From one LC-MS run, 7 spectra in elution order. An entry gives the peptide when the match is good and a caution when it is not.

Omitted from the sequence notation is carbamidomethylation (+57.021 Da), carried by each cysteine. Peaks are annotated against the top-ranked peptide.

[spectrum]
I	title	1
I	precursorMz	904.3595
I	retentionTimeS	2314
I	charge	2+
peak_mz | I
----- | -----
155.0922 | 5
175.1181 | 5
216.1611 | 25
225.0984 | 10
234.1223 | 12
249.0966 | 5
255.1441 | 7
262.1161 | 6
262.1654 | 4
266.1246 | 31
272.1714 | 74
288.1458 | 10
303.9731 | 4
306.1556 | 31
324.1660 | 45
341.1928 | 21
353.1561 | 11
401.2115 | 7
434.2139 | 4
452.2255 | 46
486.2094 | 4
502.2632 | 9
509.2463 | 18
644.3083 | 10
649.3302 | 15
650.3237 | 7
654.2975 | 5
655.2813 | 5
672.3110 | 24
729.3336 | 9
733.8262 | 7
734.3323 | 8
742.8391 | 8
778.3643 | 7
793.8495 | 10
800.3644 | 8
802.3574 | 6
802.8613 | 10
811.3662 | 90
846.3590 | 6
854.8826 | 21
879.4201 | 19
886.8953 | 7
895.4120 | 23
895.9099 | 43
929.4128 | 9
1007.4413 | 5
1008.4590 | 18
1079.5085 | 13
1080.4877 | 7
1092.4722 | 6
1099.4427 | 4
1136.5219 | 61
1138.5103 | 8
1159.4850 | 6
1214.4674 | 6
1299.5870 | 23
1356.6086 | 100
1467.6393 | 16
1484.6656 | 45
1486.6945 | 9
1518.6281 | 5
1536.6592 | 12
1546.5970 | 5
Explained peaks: y10 = 1099.44, y11 +D = 1214.47, y14 +SNM = 1546.60, b2 +NF = 262.12, a2 = 234.12
Assignment: NFSNMDDEDNYSAASK - 0.60
Measured neutral mass: 1806.704 Da
Likely also present: VSHQGYGAETEFTEPR, charge 2, m/z 904.42; its peaks: y1 = 175.12, y2 = 272.17, b3 = 324.17, y3 = 401.21, b4 = 452.23, y4 = 502.26, b5 = 509.25, y5 = 649.33, b6 = 672.31, b7 = 729.33, b8 = 800.36, y7 = 879.42, b9 = 929.41, y8 = 1008.46, y10 = 1136.52, y11 = 1299.59, y12 = 1356.61, y13 = 1484.67, b14 = 1536.66

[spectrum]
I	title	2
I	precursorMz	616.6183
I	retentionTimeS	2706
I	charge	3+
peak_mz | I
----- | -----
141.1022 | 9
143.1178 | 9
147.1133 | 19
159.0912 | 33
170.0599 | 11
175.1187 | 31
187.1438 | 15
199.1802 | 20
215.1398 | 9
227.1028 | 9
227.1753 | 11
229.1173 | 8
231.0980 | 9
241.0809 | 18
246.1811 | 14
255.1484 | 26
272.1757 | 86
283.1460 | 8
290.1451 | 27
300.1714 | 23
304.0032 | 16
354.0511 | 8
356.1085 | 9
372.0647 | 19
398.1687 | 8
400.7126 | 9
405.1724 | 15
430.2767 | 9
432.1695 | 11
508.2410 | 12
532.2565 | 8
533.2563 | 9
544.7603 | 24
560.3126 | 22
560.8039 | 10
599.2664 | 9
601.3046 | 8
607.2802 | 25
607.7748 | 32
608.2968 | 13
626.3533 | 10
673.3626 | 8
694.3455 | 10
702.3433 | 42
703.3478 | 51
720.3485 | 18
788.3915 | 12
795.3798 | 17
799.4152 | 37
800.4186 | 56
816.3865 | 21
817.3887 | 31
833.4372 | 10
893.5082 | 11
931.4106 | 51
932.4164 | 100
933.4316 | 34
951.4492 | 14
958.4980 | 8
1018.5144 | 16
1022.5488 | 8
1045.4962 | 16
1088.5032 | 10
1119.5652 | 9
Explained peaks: y1 +R = 175.12, y4 +AIA = 430.28, y6 +NE = 673.36, y7 +D = 788.39, y8 +Y = 951.45, y9 +H = 1088.50, y9 2+ = 544.76, y10 2+ +I = 601.30, y12 2+ +SV = 694.35, y14 2+ +DS = 795.38, y8-H2O = 933.43, b2-H2O = 241.08, b3-H2O = 356.11, a2 = 231.10
Assignment: EEDSSVIHYDNEAIAR - 0.99
Chemical formula: C77H118N22O31
Calculated mass: 1846.8333 Da
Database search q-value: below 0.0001
Organism: Bos taurus
Measured neutral mass: 1846.833 Da
Order taken from the database: D3-S4, S5-V6, N11-E12, A13-A15
Likely also present: WIDNPTVDDR, charge 2, m/z 615.79; its peaks: y2 = 290.15, b2 = 300.17, y3 = 405.17, y6 = 702.34, y7 = 816.39, y8 = 931.41

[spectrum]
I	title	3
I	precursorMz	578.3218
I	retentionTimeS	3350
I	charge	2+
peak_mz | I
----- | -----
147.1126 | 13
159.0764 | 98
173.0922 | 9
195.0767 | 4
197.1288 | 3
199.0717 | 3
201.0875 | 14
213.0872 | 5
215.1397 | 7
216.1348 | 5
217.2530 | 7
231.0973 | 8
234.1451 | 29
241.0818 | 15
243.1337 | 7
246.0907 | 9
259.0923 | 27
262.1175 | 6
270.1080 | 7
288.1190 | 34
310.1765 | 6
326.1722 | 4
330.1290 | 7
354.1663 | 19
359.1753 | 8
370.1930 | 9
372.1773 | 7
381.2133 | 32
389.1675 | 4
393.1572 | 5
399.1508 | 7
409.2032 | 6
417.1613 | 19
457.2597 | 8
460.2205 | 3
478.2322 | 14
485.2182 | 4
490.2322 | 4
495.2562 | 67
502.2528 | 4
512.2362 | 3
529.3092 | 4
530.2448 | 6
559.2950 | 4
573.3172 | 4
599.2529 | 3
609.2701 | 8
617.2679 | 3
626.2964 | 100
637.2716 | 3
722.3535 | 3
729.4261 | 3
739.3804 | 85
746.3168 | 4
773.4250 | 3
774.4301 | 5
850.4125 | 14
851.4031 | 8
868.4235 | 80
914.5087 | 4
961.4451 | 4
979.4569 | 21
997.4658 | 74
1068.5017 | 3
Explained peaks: y5 = 529.31, y7 +LS = 729.43, y9 2+ +PS = 457.26, b2 +EL = 243.13, b4-H2O = 409.20, a2 = 215.14
Assignment: ELPSLSPAVSR - 0.90
Chemical formula: C50H86N14O17
Calculated mass: 1154.6295 Da
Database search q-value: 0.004
Organism: Bos taurus
Measured neutral mass: 1154.629 Da
Order taken from the database: E1-L2, P3-S4, L5-S6, P7-R11

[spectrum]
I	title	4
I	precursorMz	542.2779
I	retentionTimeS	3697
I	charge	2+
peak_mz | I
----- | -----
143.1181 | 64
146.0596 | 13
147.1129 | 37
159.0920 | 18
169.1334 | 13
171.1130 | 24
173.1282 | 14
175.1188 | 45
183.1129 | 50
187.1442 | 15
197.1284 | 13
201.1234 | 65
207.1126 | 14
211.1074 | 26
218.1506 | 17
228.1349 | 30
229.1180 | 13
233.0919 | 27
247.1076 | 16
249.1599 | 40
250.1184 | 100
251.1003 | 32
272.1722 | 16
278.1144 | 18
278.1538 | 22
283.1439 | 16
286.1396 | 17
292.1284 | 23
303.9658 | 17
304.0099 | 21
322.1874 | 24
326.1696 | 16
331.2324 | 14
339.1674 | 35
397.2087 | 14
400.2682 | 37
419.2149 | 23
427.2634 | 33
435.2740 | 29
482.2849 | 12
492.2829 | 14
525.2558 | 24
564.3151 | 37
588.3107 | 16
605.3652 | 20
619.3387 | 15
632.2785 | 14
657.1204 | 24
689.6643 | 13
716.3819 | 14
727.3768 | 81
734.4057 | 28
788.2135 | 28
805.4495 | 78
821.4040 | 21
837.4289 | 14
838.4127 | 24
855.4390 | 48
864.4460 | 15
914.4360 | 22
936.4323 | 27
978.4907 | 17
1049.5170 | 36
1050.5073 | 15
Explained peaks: y1 +R = 175.12, y2 +F = 322.19, y3 +I = 435.27, y4 +E = 564.32, y5 +Y = 727.38, y6 +Q = 855.44, b2 +EV = 229.12, y6-H2O = 837.43, y6-NH3 = 838.41, y6-H2O 2+ = 419.21, b2-H2O = 211.11, b3-H2O = 339.17, a2 = 201.12
Assignment: EVQYEIFR - 0.99
Chemical formula: C50H74N12O15
Calculated mass: 1082.5397 Da
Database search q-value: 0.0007
Organism: Bos taurus
Measured neutral mass: 1082.541 Da
Order taken from the database: E1-V2

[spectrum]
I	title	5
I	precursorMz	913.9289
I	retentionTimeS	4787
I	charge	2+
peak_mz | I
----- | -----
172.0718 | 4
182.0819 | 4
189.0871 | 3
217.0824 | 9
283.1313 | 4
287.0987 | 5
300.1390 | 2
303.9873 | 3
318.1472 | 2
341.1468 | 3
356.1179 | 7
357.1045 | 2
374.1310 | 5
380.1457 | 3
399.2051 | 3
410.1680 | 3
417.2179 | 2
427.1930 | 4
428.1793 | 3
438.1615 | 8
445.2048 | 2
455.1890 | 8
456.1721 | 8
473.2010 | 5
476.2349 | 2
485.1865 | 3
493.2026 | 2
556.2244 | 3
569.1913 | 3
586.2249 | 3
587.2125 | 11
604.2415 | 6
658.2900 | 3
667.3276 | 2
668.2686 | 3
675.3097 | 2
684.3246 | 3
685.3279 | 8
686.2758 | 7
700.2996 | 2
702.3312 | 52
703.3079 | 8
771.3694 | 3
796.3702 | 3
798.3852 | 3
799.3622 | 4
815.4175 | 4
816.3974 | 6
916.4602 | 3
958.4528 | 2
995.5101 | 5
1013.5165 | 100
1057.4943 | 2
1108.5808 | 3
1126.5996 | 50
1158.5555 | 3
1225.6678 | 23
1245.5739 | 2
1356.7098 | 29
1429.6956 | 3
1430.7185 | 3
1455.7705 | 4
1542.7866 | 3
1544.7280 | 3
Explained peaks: y1 +Y = 182.08, y2 +T = 283.13, b2 +SE = 217.08, b9 = 1057.49, b10 +T = 1158.56, b11 +S = 1245.57, b13 +LA = 1429.70, b14 +D = 1544.73, y3-H2O = 380.15, a2 = 189.09
Assignment: SELEQSFHVTSLADTY - 0.90
Chemical formula: C80H119N19O30
Calculated mass: 1825.8370 Da
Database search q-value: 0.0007
Organism: Bos taurus
Measured neutral mass: 1825.843 Da
Order taken from the database: S1-E2, L3-V9, L12-A13

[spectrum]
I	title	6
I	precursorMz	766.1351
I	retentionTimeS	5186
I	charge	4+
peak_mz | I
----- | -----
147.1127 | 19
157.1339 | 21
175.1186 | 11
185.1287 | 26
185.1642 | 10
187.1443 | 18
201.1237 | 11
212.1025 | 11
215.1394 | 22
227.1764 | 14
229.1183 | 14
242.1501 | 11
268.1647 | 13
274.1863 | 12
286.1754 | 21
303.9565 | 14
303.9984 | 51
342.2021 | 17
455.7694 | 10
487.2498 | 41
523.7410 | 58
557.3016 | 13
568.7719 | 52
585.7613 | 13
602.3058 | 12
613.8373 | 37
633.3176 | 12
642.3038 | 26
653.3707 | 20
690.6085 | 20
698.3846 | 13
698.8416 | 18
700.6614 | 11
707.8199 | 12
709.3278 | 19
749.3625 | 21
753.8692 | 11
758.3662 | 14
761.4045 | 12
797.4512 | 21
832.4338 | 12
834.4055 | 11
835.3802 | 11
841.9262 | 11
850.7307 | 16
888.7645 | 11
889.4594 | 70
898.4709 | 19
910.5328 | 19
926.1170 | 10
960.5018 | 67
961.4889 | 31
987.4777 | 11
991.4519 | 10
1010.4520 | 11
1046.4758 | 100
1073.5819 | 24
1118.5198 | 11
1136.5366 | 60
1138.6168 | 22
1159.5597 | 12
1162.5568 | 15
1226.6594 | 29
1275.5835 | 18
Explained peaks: y1 +K = 147.11, y5 = 709.33, y10 = 1136.54, y10 2+ = 568.77, y22 2+ = 1275.58, y22 3+ = 850.73, y24 3+ +LL = 926.12, b2 +LA = 185.13, b3 +T = 286.18, y10-H2O = 1118.52, b3-H2O = 268.16, b15-H2O 2+ = 832.43, b16-NH3 2+ = 889.46, a2 = 157.13
Assignment: LATLLSTEEGRPHFELMPGSSVYHFDK - 0.60
Measured neutral mass: 3060.511 Da
Likely also present: LVGQGATAVLLDLPNSDGETQAK, charge 3, m/z 766.41; its peaks: y6 = 633.32, b8 = 698.38, b9 = 797.45, y8 = 835.38, b10 = 910.53, y10 = 1046.48, y11 = 1159.56

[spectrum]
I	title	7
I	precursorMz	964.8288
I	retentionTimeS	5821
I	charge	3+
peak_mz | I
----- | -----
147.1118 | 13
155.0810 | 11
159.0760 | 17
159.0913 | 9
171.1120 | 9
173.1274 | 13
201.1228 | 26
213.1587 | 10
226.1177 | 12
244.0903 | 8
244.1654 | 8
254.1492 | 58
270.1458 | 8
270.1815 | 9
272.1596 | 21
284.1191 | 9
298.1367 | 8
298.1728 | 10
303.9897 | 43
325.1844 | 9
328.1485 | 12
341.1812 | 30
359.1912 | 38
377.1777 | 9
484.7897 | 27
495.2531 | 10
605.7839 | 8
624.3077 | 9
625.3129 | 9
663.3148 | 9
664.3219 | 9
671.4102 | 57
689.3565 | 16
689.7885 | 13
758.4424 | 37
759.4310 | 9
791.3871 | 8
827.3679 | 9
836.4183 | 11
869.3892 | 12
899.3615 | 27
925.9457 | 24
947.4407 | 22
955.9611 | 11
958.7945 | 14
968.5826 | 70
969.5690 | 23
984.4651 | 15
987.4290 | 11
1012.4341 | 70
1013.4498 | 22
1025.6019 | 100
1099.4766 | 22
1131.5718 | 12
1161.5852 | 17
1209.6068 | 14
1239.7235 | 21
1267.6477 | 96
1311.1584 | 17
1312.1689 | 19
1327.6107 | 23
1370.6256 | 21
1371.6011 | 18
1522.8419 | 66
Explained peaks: y1 +K = 147.11, y7 = 671.41, y8 +S = 758.44, y10 +PL = 968.58, y10 2+ = 484.79, y11 +G = 1025.60, y13 +TL = 1239.72, y16 +PAD = 1522.84, y23 2+ = 1161.59, y25 2+ +PD = 1267.65, y26 2+ +S = 1311.16, b2 +AS = 159.08, b3 +L = 272.16, b4 +S = 359.19, b13 = 1370.63, b16 2+ +PAD = 827.37, b3-H2O = 254.15, b4-H2O = 341.18, b7-H2O = 624.31, a3 = 244.17, internal-GP = 155.08, internal-LG = 171.11, internal-SL-CO = 173.13, internal-SL = 201.12, internal-LV = 213.16, internal-PAG = 226.12, internal-LSP = 298.17
Assignment: ASLSPDASDFEHIPADTLGPLSPAGSLVK - 0.90
Chemical formula: C128H202N32O44
Calculated mass: 2891.4553 Da
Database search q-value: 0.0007
Organism: Bos taurus
Measured neutral mass: 2891.465 Da
Order taken from the database: A1-S2, P5-D6, A7-I13, P14-D16, T17-L18, P20-L21, P23-V28

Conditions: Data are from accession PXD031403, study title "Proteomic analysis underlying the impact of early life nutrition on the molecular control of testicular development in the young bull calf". Sample species: Bos taurus. Recorded for this sample: material: testes parenchyma. Proteins were proteolysed with trypsin. For these measurements the instrument was Q Exactive and fragmentation was done by HCD.